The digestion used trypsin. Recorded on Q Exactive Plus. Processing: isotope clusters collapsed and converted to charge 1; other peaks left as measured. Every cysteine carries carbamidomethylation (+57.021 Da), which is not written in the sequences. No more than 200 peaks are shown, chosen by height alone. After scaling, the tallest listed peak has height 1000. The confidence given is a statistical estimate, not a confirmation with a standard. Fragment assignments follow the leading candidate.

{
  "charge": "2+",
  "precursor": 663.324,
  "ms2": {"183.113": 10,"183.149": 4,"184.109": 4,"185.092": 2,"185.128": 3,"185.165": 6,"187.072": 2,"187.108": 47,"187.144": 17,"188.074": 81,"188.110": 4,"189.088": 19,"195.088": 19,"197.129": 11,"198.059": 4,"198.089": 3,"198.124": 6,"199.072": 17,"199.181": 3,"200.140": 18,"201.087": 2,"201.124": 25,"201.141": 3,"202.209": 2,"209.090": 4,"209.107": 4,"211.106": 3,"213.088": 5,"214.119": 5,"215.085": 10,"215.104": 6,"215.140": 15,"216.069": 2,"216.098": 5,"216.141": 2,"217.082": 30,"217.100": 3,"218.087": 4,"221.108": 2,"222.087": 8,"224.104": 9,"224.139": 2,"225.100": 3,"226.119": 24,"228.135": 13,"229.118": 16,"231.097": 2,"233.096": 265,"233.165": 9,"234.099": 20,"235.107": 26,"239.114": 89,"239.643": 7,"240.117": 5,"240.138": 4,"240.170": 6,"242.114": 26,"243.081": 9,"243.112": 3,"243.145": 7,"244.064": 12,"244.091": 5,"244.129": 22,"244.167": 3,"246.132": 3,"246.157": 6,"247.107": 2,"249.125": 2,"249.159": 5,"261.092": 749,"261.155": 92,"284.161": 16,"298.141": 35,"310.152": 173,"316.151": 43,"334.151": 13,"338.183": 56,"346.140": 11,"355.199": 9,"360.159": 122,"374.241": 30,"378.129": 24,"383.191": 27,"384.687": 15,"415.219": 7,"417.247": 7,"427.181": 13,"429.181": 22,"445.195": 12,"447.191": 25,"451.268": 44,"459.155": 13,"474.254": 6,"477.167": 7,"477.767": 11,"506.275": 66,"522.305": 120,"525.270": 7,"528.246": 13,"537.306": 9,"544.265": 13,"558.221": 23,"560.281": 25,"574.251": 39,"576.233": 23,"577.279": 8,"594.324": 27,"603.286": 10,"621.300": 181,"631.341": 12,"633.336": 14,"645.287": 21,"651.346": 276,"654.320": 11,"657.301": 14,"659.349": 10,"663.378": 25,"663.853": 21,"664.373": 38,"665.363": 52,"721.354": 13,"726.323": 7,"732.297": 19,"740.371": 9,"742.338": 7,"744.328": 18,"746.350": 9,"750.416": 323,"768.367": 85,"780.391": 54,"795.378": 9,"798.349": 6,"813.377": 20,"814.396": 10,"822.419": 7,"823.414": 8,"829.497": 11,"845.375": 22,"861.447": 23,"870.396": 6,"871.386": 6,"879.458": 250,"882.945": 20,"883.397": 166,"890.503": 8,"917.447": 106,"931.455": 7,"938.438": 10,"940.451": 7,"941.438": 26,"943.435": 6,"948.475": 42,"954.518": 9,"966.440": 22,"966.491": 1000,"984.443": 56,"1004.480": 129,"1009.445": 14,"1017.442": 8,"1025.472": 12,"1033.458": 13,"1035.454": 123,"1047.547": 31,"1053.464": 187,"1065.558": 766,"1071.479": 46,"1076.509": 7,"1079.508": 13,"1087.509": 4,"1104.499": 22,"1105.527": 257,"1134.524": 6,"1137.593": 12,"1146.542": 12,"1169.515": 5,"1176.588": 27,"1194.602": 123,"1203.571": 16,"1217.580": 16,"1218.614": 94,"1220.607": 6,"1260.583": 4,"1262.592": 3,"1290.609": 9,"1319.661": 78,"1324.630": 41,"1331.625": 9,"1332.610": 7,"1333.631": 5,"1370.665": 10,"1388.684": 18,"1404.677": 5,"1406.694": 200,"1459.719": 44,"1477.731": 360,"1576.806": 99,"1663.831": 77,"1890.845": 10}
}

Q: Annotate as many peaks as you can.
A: y2 +YR at 338.183 | y3 +L at 451.268 | y4 +A at 522.305 | y5 +E at 651.346 | y6 +V at 750.416 | y7 +E at 879.458 | y8 +S at 966.491 | y9 +V at 1065.558 | y10 +E at 1194.602 | b2 +ME at 261.092 | b3 +V at 360.159 | b4 +S at 447.191 | b5 +E at 576.233 | y5-H2O at 633.336 | y7-H2O at 861.447 | y8-H2O at 948.475 | y9-H2O at 1047.547 | y10-H2O at 1176.588 | b2-H2O at 243.081 | b4-H2O at 429.181 | b5-H2O at 558.221 | a2 at 233.096 | precursor-H2O(2+) at 654.320 | int AL at 185.128 | int VS at 187.108 | int SE-CO at 189.088 | int SE-H2O at 199.072 | int EA at 201.087 | int EV-CO at 201.124 | int EV-H2O at 211.106 | int SE at 217.082 | int EV at 229.118 | int EVS-H2O at 298.141 | int EVS at 316.151 | int VSEV at 415.219 | int EVSE at 445.195 | int VS+i at 188.110 | int SE+i at 218.087 | a2+i at 234.099

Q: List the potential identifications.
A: MEVSEVEALYR, 0.99

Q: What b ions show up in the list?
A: b2, b3, b4 and b5.